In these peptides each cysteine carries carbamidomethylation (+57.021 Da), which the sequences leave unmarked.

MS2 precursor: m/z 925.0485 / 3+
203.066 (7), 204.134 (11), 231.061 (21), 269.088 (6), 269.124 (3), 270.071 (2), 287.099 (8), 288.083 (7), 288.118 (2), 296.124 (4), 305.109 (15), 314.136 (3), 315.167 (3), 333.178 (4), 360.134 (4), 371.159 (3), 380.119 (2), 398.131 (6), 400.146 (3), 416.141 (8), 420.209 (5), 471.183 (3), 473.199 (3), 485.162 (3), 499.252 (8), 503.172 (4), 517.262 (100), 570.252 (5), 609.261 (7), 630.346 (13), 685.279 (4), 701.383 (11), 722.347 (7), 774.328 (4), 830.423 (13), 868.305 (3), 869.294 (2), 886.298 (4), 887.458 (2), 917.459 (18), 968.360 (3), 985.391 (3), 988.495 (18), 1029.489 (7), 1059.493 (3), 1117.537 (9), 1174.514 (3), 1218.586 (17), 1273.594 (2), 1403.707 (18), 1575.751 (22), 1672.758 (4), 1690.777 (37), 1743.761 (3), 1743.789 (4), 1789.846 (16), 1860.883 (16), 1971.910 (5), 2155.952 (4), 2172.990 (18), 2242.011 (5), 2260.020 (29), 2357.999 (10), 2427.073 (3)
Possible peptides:
1. DDGQSDS(ph)QAVDGDGKTEASEALPSEGK, 0.95
PTMs: phosphorylation on S7 | Molecular formula: C106H170N31O54P | Calculated mass: 2772.1247 Da | Share of listed intensity explained: 81% | Bonds covered: 21 of 26 | From protein: Chromogranin-A (Chga, P26339) | Species: Mus musculus | Precursor neutral mass: 2772.124 Da
Explained peaks: 203.07 = a2, 204.13 = y2, 231.06 = b2, 270.07 = b3-H2O, 288.08 = b3, 288.12 = internal-EAS, 296.12 = internal-PSE-H2O, 314.14 = internal-PSE, 315.17 = y3-H2O, 333.18 = y3, 371.16 = internal-PSEG, 398.13 = b4-H2O, 416.14 = b4, 420.21 = y4, 485.16 = b5-H2O, 499.25 = y5-H2O, 503.17 = b5, 517.26 = y5, 630.35 = y6, 701.38 = y7, 830.42 = y8, 917.46 = y9, 985.39 = b10-H3PO4, 988.50 = y10, 1029.49 = y21-H3PO4++, 1117.54 = y11, 1218.59 = y12, 1403.71 = y14, 1575.75 = y16, 1672.76 = y17-H2O, 1690.78 = y17, 1789.85 = y18, 1860.88 = y19, 1971.91 = y20-NH3, 2155.95 = y21, 2172.99 = y22-H3PO4, 2260.02 = y23-H3PO4, 2358.00 = y23

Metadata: The sample was obtained from Mus musculus. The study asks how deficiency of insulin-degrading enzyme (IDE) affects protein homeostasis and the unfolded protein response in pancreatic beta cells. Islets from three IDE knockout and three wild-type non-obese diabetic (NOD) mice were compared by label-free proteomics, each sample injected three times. Sample details: strain: NOD; material: pancreatic islets. Digestion protease: trypsin. MS/MS acquired on timsTOF. Where isotope peaks gave a fragment's charge, it was converted to its singly charged m/z.